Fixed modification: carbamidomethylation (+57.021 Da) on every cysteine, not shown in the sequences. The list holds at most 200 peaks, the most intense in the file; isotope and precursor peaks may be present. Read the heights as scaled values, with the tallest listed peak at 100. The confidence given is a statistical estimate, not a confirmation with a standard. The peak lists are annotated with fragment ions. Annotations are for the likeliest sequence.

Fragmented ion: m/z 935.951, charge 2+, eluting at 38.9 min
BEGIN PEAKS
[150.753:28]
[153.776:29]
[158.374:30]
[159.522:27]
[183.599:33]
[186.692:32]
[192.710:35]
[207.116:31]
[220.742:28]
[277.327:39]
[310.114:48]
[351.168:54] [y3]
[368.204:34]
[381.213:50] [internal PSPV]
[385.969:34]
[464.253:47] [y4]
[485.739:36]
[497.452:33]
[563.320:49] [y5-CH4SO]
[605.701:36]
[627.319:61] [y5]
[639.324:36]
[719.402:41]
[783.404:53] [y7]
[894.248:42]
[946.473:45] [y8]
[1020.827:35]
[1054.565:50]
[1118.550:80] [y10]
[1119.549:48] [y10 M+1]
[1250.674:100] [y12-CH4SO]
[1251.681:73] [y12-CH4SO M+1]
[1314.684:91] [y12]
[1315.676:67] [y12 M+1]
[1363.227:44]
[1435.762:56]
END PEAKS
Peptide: GGSGNPSPVTAYGVYLGM[+15.9949]K, fairly high
Monoisotopic mass: 1869.8931 Da
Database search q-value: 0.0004
Taxon: Flavobacterium johnsoniae
Measured neutral mass: 1869.887 Da

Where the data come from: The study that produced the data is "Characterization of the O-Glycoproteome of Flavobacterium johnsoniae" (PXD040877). The sample originates from Flavobacterium johnsoniae UW101. Experimental condition: strain: UW101; extract: SDS-PAGE gel bands, trypsin digest. Protein digestion was performed with trypsin. Spectra from Orbitrap Fusion Lumos.